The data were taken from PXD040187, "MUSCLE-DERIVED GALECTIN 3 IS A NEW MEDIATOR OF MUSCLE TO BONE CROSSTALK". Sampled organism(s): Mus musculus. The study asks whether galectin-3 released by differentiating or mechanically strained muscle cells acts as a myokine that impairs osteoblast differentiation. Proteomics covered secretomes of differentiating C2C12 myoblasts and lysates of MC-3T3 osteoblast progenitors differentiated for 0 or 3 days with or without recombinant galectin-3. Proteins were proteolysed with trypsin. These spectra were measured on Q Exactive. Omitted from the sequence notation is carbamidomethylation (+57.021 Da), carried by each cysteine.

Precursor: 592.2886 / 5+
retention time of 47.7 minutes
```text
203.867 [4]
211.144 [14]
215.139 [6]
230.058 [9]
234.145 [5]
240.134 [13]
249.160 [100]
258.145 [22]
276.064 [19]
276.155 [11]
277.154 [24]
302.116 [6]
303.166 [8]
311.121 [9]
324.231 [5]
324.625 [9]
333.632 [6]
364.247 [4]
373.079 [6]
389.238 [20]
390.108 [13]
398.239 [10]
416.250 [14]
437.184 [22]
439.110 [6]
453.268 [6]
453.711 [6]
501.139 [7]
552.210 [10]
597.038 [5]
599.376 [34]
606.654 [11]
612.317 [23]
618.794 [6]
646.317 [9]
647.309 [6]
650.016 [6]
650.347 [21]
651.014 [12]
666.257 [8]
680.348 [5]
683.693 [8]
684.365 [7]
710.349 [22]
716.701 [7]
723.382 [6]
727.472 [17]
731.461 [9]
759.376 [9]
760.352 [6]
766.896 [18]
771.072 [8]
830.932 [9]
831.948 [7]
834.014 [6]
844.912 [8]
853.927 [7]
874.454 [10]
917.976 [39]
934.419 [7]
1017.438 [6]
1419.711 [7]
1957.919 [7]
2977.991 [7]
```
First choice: YICDNQDTISSKLKECCDKPLLEK
ID confidence: secure
Modifications: only the fixed ones
Calculated monoisotopic mass: 2956.3980 Da
Precursor error: +2.9 ppm
Share of listed intensity explained: 63%
Backbone bonds with an ion: 15 of 23
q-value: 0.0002
From protein: Albumin (ALB, P02769)
Position in protein: 286-309
Neutral mass: 2956.407 Da
Order not shown by the fragments: Y1-I2, Q6-D7, K14-D18, P20-L21, E23-K24
Peak assignments: int PL (211.144); int TI (215.139); a2 (249.160); y2-H2O (258.145); int CD (276.064); y2 (276.155); b2 (277.154); int SSK (303.166); y3 (389.238); int CDN (390.108); int ISSK (416.250); b3 (437.184); int PLLE (453.268); b4 (552.210); y5 (599.376); y15^3 (612.317); y16^3 (650.016); b5 (666.257); y17^3 (683.693); y11^2 (710.349); y6 (727.472); y12^2 (766.896); y13^2 (830.932); y14^2 (874.454); y15^2 (917.976); y11 (1419.711)